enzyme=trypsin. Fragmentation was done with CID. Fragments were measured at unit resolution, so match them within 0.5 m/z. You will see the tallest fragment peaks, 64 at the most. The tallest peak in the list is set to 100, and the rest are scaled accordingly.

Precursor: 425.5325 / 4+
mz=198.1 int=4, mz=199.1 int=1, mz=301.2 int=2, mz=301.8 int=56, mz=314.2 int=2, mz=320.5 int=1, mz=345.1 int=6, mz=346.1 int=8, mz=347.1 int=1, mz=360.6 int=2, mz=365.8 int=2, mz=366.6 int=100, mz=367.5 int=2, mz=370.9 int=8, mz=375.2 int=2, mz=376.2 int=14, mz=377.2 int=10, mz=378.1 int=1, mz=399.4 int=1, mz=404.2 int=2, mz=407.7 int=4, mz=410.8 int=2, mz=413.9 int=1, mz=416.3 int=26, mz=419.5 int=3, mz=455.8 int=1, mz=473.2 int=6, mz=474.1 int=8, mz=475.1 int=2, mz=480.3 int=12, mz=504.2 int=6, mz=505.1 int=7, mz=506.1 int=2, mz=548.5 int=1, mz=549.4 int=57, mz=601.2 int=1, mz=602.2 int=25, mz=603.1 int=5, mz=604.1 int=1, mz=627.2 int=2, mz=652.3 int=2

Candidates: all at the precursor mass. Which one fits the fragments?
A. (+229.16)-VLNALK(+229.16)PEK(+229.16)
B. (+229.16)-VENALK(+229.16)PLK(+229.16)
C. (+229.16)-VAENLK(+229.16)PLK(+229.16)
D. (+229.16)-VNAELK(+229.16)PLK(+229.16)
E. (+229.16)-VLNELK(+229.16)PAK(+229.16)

It is A, (+229.16)-VLNALK(+229.16)PEK(+229.16). Matched b and y ions per candidate: 9 for A, 1 for B, 1 for C, 2 for D and 4 for E.

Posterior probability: 0.99
Identified fragments: {"301.8": "y3^2", "370.9": "b5^2", "376.2": "y1", "480.3": "y4^2", "505.1": "y2", "506.1": "y2 isotope", "549.4": "b6^2", "602.2": "y3", "603.1": "y3 isotope", "627.2": "b4"}